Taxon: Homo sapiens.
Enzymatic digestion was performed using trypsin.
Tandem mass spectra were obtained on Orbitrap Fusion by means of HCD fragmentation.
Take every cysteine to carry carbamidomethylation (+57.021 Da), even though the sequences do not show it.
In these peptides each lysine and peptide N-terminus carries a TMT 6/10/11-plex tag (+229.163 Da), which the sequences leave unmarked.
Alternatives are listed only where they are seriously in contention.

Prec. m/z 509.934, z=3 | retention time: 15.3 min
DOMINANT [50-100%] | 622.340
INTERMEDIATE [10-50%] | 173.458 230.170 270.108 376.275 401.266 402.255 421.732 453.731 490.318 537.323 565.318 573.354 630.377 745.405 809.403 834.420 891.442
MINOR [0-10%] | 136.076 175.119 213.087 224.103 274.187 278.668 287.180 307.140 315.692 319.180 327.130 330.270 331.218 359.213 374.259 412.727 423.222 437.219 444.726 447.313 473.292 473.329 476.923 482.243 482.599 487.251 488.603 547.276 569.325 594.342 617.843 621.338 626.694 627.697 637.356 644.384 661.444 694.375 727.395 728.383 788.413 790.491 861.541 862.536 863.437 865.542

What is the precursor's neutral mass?
1526.780 Da. Working: subtract the proton mass 1.00728 from the m/z, then multiply by 3.

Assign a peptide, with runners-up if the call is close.
TAYGPN[+0.9840]GM[+15.9949]NK (0.99)

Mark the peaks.
- 622.340: b4
- 490.318: y2
- 565.318: b3
- 402.255: b2
- 230.170: intact tag
- 376.275: y1
- 745.405: y5-64
- 891.442: b7
- 453.731: y6(2+)
- 809.403: y5
- 630.377: y4-64
- 537.323: a3
- 421.732: y6-64(2+)
- 834.420: b6
- 573.354: y3-64
- 270.108: int(GPN[+0.9840])
- 331.218: b1
- 136.076: imm. Y
- 694.375: y4
- 637.356: y3
- 213.087: int(PN[+0.9840])
- 473.292: y2-17
- 374.259: a2
- 594.342: a4
- 287.180: y3-64(2+)
- 319.180: y3(2+)
- 488.603: p-64(3+)
- 482.243: y7(2+)
- 327.130: int(GPN[+0.9840]G)

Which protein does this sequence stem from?
T-complex protein 1 subunit theta (CCT8, P50990), residues 45 to 54.

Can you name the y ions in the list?
y1, y2, y3, y4, y5, y6 and y7.

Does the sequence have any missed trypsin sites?
No site was missed.

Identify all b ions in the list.
b1, b2, b3, b4, b6 and b7.